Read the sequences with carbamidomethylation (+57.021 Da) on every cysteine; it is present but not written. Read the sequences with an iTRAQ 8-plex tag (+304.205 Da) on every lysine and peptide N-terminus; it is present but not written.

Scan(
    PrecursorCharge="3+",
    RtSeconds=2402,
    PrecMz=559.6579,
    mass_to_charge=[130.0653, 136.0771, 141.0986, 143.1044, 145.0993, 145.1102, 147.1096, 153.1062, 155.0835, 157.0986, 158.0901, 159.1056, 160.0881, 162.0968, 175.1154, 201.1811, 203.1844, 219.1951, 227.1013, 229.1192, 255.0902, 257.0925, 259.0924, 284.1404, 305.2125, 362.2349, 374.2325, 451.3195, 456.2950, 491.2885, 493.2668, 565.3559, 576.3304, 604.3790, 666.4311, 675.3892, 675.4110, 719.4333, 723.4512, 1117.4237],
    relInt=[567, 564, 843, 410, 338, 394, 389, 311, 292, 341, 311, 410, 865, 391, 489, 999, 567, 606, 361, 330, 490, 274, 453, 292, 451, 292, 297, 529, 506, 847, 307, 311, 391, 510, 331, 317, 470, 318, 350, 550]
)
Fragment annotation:
mz,ion
305.2125,intact tag
451.3195,y_1
491.2885,b_1
493.2668,y_6-NH3^2
565.3559,y_2
604.3790,b_2
675.4110,b_3
719.4333,y_4
Likeliest peptide: WLAPWGPNK 99%
PTMs: only the fixed ones
Calculated monoisotopic mass: 1675.9660 Da
Precursor mass error: -8.4 ppm
Share of listed intensity explained: 21%
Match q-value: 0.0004
Observed mass: 1675.952 Da
Stretches of unproven order: P4-W5, G6-P7

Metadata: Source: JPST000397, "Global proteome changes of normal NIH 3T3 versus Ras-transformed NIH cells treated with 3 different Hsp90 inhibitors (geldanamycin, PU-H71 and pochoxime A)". Organism of origin: Mus musculus. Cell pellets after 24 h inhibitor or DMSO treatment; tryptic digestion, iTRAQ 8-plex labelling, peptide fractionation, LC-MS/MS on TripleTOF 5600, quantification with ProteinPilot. Recorded for this sample: material: cultured fibroblast cells; time: 24 h treatment; medium: DMEM with 10% fetal bovine serum; mixed in run: normal NIH-3T3 and Ras-transformed NIH-3T3 cells treated with vehicle (DMSO), geldanamycin, PU-H71 or pochoxime A. The enzyme used for digestion was trypsin. Acquired on TripleTOF 5600.